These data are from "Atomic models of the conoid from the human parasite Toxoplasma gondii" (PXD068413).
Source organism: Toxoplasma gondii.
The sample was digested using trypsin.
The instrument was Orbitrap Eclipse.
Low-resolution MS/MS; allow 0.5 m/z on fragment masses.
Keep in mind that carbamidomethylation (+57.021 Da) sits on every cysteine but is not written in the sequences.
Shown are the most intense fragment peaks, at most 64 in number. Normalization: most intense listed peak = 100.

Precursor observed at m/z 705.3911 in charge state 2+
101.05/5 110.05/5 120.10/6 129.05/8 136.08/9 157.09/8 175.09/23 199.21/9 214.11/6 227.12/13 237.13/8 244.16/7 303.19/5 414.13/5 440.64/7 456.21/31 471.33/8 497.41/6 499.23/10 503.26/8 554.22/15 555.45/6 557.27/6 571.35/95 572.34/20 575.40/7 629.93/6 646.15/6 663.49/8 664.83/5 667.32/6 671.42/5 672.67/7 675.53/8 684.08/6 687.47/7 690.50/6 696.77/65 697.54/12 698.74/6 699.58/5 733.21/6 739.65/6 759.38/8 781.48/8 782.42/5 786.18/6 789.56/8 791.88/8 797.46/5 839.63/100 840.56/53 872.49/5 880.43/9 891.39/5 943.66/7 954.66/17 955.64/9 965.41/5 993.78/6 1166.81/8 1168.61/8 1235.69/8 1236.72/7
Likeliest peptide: RSPDDPLVILER - very strong
Mods: none | Molecular formula: C61H104N18O20 | Error: +0.2 ppm | Taxon: Toxoplasma gondii | Neutral mass: 1408.768 Da | Residues whose order the peaks leave open: R1-S2, P3-D4, P6-L7, L10-E11
Labelled peaks: y1 at 175.09; y7 at 839.63; y8 at 954.66; y10 at 1166.81; b2 at 244.16; b4 at 456.21; b5 at 571.35; b7 at 781.48; b8 at 880.43; b9 at 993.78; b11 at 1235.69; y1-H2O at 157.09; b2-NH3 at 227.12; b5-NH3 at 554.22; a1 at 129.05; precursor-H2O^2 at 696.77; b5 iso1 at 572.34; b7 iso1 at 782.42; y7 iso1 at 840.56; y8 iso1 at 955.64